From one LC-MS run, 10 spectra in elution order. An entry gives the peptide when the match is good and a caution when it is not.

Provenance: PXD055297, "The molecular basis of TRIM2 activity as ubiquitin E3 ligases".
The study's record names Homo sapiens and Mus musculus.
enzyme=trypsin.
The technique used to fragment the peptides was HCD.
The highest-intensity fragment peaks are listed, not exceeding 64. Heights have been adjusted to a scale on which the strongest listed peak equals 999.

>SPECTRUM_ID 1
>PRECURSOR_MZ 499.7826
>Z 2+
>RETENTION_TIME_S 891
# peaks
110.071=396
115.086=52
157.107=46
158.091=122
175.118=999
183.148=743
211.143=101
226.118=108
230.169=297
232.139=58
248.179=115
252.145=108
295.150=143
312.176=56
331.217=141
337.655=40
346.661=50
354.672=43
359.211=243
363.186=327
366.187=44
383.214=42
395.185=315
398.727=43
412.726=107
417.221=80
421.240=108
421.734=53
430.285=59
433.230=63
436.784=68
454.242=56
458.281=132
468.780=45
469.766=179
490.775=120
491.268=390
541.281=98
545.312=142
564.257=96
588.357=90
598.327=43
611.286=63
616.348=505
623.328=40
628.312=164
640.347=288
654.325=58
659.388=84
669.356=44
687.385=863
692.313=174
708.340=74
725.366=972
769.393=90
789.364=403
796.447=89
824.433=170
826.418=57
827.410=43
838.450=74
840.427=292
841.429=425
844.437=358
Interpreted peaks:
175.118,y1
312.176,y2
383.214,y3
541.281,y5
640.347,y6
359.211,b1
458.281,b2
545.312,b3
616.348,b4
687.385,b5
412.726,b6^2
157.107,y1-H2O
158.091,y1-NH3
295.150,y2-NH3
366.187,y3-NH3
623.328,y6-NH3
331.217,a1
430.285,a2
588.357,a4
659.388,a5
490.775,precursor-H2O^2
491.268,precursor-NH3^2
110.071,H immonium
230.169,cleaved tag
Leading candidate: (+229.16)-EVSAAHR
Reliability: secure, 98%
Mods: a TMT 6/10/11-plex tag on the N-terminus | Mass error: -0.1 ppm

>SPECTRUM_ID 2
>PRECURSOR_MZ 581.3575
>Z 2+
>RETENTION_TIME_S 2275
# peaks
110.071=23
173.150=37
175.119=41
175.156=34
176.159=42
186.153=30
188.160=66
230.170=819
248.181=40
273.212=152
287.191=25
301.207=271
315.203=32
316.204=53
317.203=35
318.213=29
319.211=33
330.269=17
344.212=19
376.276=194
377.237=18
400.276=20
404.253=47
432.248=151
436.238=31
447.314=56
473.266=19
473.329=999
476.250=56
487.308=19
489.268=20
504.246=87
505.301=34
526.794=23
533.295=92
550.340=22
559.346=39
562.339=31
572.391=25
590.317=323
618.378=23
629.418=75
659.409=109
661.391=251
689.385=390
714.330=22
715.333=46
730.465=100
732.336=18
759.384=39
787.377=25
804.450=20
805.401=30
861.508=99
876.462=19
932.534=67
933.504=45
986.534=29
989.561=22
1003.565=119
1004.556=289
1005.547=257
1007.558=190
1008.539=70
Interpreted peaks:
376.276,y1
473.329,y2
572.391,y3
629.418,y4
730.465,y5
861.508,y6
301.207,b1
432.248,b2
533.295,b3
590.317,b4
689.385,b5
273.212,a1
404.253,a2
505.301,a3
661.391,a5
230.170,cleaved tag
Leading candidate: (+229.16)-AMTGVPK(+229.16)
Reliability: secure, 99%
Mods: a TMT 6/10/11-plex tag on the N-terminus and a TMT 6/10/11-plex tag on K7 | Mass error: +1.0 ppm | Protein's organism: Mus musculus

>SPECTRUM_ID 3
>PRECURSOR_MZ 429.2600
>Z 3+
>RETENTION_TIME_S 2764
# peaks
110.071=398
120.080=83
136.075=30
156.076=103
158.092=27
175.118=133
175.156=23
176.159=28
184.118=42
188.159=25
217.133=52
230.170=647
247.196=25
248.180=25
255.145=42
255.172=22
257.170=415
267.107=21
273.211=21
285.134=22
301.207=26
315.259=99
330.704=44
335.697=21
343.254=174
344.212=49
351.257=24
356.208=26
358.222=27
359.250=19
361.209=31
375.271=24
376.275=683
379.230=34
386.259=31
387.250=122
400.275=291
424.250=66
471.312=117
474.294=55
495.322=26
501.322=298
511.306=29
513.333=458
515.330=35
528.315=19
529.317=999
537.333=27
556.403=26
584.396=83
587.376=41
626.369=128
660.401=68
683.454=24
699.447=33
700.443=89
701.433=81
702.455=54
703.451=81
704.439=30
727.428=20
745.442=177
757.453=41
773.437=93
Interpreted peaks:
376.275,y1
513.333,y2
257.170,y2^2
660.401,y3
330.704,y3^2
757.453,y4
379.230,y4^2
343.254,b1
400.275,b2
529.317,b3
626.369,b4
773.437,b5
359.250,y1-NH3
495.322,y2-H2O
511.306,b3-H2O
315.259,a1
501.322,a3
745.442,a5
285.134,internal-FH
110.071,H immonium
120.080,F immonium
230.170,cleaved tag
Leading candidate: (+229.16)-LGEPFHK(+229.16)
Reliability: secure, 99%
Mods: a TMT 6/10/11-plex tag on the N-terminus and a TMT 6/10/11-plex tag on K7 | Mass error: -1.1 ppm | Protein's organism: Mus musculus

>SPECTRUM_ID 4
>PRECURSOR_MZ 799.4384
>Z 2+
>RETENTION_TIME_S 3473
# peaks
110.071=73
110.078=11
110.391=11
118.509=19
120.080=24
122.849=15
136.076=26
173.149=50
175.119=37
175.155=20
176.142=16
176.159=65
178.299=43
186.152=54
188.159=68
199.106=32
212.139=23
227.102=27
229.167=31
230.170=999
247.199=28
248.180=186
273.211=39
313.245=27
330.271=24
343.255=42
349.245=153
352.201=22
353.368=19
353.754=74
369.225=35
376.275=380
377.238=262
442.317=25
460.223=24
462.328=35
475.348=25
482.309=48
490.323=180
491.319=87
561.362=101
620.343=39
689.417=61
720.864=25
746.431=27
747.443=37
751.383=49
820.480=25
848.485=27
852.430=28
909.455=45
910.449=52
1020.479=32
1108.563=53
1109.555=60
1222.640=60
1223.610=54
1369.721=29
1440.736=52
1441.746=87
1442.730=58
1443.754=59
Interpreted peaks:
376.275,y1
620.343,y3
751.383,y4
852.430,y5
909.455,y6
1108.563,y8
377.238,b1
490.323,b2
561.362,b3
689.417,b4
746.431,b5
1020.479,y7-NH3
349.245,a1
462.328,a2
120.080,F immonium
230.170,cleaved tag
Leading candidate: (+229.16)-FLAQGTMEDK(+229.16)
Reliability: secure, 99%
Mods: a TMT 6/10/11-plex tag on the N-terminus and a TMT 6/10/11-plex tag on K10 | Mass error: +2.2 ppm

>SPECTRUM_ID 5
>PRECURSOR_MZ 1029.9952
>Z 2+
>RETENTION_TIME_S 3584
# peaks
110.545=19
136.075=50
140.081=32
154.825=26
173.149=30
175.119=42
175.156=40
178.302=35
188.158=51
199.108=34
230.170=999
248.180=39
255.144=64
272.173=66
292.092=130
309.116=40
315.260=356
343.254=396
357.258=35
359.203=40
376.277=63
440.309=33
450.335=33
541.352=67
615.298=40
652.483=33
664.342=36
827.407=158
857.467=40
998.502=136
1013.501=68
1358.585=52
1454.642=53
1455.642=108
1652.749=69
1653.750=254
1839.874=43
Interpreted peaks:
175.119,y1
272.173,y2
359.203,y3
664.342,y6
827.407,y7
343.254,b1
440.309,b2
541.352,b3
255.144,y2-NH3
1454.642,y13-CH4SO
1652.749,y15-CH4SO
315.260,a1
136.075,Y immonium
230.170,cleaved tag
Leading candidate: (+229.16)-LPTPSM(+15.99)MNDYYAASPR
Reliability: uncertain, 55%
Runners-up: (+229.16)-LPTPSMM(+15.99)NDYYAASPR - uncertain, 45%
Localization is not certain.

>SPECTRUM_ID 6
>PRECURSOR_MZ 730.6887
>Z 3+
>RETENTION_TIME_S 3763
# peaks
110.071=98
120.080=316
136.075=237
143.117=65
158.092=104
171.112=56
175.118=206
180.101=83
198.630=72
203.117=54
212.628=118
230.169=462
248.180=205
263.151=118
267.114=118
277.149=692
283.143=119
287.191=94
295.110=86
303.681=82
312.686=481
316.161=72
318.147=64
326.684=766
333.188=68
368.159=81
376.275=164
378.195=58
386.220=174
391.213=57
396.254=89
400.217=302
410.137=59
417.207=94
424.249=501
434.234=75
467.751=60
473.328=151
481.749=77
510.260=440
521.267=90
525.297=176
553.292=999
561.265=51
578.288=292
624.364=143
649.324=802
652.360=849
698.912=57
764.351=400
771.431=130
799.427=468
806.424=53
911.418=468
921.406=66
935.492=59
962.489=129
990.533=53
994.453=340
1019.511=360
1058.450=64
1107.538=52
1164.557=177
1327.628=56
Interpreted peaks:
175.118,y1
333.188,y3
434.234,y4
521.267,y5
578.288,y6
649.324,y7
764.351,y8
911.418,y9
1058.450,y10
287.191,b1
424.249,b2
212.628,b2^2
553.292,b3
277.149,b3^2
652.360,b4
326.684,b4^2
799.427,b5
400.217,b5^2
962.489,b6
481.749,b6^2
1019.511,b7
510.260,b7^2
158.092,y1-NH3
316.161,y3-NH3
417.207,y4-NH3
561.265,y6-NH3
994.453,y10-CH4SO
1107.538,y11-CH4SO
1164.557,y12-CH4SO
1327.628,y13-CH4SO
391.213,b5-H2O^2
396.254,a2
525.297,a3
624.364,a4
771.431,a5
143.117,internal-GI-CO
171.112,internal-GI
267.114,internal-M(+15.99)F-CO
295.110,internal-M(+15.99)F
318.147,internal-GIM(+15.99)
368.159,internal-FYG
410.137,internal-M(+15.99)FD
110.071,H immonium
120.080,F immonium
136.075,Y immonium
230.169,cleaved tag
Leading candidate: (+229.16)-GHEVFYGIM(+15.99)FDAGSTGTR
Reliability: secure, 99%
Mods: a TMT 6/10/11-plex tag on the N-terminus and oxidation on M9 | Mass error: +1.3 ppm

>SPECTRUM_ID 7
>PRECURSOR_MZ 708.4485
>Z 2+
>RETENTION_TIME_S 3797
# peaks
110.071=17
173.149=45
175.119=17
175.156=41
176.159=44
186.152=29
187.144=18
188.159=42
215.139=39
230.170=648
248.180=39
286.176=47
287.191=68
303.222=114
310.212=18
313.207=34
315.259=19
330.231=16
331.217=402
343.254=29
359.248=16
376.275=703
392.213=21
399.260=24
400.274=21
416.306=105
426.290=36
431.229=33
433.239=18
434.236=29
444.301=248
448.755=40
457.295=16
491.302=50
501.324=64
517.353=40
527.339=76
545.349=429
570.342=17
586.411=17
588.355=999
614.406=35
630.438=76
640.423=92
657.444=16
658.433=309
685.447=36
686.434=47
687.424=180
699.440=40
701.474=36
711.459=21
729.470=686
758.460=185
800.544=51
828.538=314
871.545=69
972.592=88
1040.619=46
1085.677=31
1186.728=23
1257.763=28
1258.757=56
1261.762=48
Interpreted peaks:
376.275,y1
491.302,y2
588.355,y3
687.424,y4
758.460,y5
871.545,y6
972.592,y7
1085.677,y8
331.217,b1
444.301,b2
545.349,b3
658.433,b4
729.470,b5
828.538,b6
1040.619,b8
359.248,y1-NH3
570.342,y3-H2O
426.290,b2-H2O
527.339,b3-H2O
640.423,b4-H2O
711.459,b5-H2O
303.222,a1
416.306,a2
517.353,a3
630.438,a4
701.474,a5
800.544,a6
699.440,precursor-H2O^2
187.144,internal-IT-CO
215.139,internal-IT
286.176,internal-TIA
399.260,internal-ITIA
230.170,cleaved tag
Leading candidate: (+229.16)-TITIAVPDK(+229.16)
Reliability: secure, 99%
Mods: a TMT 6/10/11-plex tag on the N-terminus and a TMT 6/10/11-plex tag on K9 | Mass error: +1.6 ppm | Protein's organism: Mus musculus

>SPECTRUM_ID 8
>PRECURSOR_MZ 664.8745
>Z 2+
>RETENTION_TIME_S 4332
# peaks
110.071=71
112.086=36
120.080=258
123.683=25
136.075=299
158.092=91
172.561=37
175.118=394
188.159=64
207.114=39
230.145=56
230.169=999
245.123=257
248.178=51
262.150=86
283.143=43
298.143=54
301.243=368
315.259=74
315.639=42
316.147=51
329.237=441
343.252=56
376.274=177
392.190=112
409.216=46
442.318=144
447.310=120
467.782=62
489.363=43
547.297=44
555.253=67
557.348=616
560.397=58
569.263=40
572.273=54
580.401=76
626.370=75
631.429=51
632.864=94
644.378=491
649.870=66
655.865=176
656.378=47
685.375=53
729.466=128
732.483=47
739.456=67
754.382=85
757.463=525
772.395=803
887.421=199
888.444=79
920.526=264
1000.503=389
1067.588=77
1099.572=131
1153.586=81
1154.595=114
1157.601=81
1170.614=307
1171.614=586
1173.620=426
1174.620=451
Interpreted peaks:
175.118,y1
262.150,y2
409.216,y3
572.273,y4
772.395,y6
887.421,y7
1000.503,y8
329.237,b1
442.318,b2
557.348,b3
644.378,b4
757.463,b5
920.526,b6
1067.588,b7
158.092,y1-NH3
245.123,y2-NH3
392.190,y3-NH3
555.253,y4-NH3
754.382,y6-H2O
626.370,b4-H2O
739.456,b5-H2O
301.243,a1
729.466,a5
655.865,precursor-H2O^2
316.147,internal-LDS
112.086,R-NH3 immonium
120.080,F immonium
136.075,Y immonium
230.169,cleaved tag
Leading candidate: (+229.16)-VLDSIYFSR
Reliability: secure, 99%
Mods: a TMT 6/10/11-plex tag on the N-terminus | Mass error: +0.4 ppm

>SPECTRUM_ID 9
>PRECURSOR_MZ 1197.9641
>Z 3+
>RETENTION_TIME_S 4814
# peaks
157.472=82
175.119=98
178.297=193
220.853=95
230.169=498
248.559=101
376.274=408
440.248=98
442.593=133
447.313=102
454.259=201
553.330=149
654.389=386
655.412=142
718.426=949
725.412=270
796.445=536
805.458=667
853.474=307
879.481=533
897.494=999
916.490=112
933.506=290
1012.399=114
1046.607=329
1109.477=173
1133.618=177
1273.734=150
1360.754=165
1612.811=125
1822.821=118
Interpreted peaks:
376.274,y1
447.313,y2
718.426,y5
805.458,y6
933.506,y7
1046.607,y8
1273.734,y10
1360.754,y11
454.259,b2
553.330,b3
725.412,b5
796.445,b6
897.494,b7
916.490,y7-NH3
879.481,b7-H2O
440.248,b7-H2O^2
230.169,cleaved tag
Leading candidate: (+229.16)-HSVTAATPPPSPTSGESGDLLSNLLQSPSSAK(+229.16)
Reliability: probable, 90%
Mods: a TMT 6/10/11-plex tag on the N-terminus and a TMT 6/10/11-plex tag on K32 | Mass error: -3.6 ppm

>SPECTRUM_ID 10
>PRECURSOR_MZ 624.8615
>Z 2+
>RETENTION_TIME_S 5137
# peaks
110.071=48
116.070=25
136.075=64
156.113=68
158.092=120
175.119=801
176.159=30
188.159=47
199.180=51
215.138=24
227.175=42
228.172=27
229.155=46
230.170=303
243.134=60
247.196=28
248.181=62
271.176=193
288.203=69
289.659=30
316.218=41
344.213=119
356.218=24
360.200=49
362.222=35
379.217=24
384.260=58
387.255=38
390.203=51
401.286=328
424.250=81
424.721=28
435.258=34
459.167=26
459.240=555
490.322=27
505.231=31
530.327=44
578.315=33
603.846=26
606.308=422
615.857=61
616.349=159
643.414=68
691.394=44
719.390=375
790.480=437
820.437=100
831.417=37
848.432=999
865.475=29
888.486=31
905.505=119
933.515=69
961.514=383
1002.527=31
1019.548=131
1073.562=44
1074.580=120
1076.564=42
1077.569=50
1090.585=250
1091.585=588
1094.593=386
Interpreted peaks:
175.119,y1
288.203,y2
401.286,y3
530.327,y4
643.414,y5
790.480,y6
905.505,y7
344.213,b1
459.240,b2
606.308,b3
719.390,b4
848.432,b5
961.514,b6
158.092,y1-NH3
271.176,y2-NH3
384.260,y3-NH3
888.486,y7-NH3
316.218,a1
578.315,a3
691.394,a4
820.437,a5
615.857,precursor-H2O^2
616.349,precursor-NH3^2
199.180,internal-LL-CO
215.138,internal-LE-CO
227.175,internal-LL
243.134,internal-LE
356.218,internal-LEL
390.203,internal-FLE
505.231,internal-DFLE
230.170,cleaved tag
Leading candidate: (+229.16)-NDFLELLR
Reliability: secure, 99%
Mods: a TMT 6/10/11-plex tag on the N-terminus | Mass error: +0.6 ppm